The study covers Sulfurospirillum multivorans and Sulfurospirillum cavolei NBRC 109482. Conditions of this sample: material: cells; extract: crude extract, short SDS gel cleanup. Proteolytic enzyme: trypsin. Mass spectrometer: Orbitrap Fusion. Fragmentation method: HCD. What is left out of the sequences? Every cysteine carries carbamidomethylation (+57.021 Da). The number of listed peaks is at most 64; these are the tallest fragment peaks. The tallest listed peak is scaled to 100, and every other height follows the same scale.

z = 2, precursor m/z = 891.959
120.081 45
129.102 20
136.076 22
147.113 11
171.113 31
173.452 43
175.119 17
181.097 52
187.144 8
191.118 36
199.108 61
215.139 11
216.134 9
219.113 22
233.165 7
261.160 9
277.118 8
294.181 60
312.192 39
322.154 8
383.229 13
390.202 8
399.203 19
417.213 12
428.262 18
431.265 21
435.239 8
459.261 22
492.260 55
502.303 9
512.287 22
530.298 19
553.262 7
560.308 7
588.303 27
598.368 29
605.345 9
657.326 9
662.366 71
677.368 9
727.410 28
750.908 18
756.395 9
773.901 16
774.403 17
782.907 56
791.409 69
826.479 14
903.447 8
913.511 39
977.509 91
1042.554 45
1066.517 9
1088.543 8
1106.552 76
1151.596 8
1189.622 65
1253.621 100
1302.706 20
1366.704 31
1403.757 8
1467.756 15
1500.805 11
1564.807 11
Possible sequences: {"AFPTLFESVEGLGLM(ox)R": 0.99}
Modified residues: oxidation on M15
Formula: C81H127N19O24S
Cleavages seen: 13 of 15
Protein match: Acetylornithine aminotransferase (argD, A0AA86AKJ2)
Observed mass: 1781.903 Da
Peaks accounted for:
120.081 45 imm. F
129.102 20 ?
136.076 22 ?
147.113 11 ?
171.113 31 int(GL)
173.452 43 ?
175.119 17 y1
181.097 52 int(PT-H2O)
187.144 8 int(TL-CO)
191.118 36 a2
199.108 61 int(PT)
215.139 11 int(TL)
216.134 9 ?
219.113 22 b2
233.165 7 int(LF-CO)
261.160 9 int(LF)
277.118 8 int(FE)
294.181 60 int(PTL-H2O)
312.192 39 int(PTL)
322.154 8 y2
383.229 13 ?
390.202 8 int(LFE)
399.203 19 b4-H2O
417.213 12 b4
428.262 18 y4-CH4SO
431.265 21 ?
435.239 8 y3
459.261 22 int(FPTL)
492.260 55 y4
502.303 9 a5
512.287 22 b5-H2O
530.298 19 b5
553.262 7 ?
560.308 7 ?
588.303 27 int(PTLFE)
598.368 29 y6-CH4SO
605.345 9 y5
657.326 9 ?
662.366 71 y6
677.368 9 b6
727.410 28 y7-CH4SO
750.908 18 y14-CH4SO^2
756.395 9 ?
773.901 16 y14-H2O^2
774.403 17 y14-H2O^2 iso1
782.907 56 y14^2
791.409 69 y7
826.479 14 y8-CH4SO
903.447 8 ?
913.511 39 y9-CH4SO
977.509 91 y9
1042.554 45 y10-CH4SO
1066.517 9 ?
1088.543 8 y10-H2O
1106.552 76 y10
1151.596 8 ?
1189.622 65 y11-CH4SO
1253.621 100 y11
1302.706 20 y12-CH4SO
1366.704 31 y12
1403.757 8 y13-CH4SO
1467.756 15 y13
1500.805 11 y14-CH4SO
1564.807 11 y14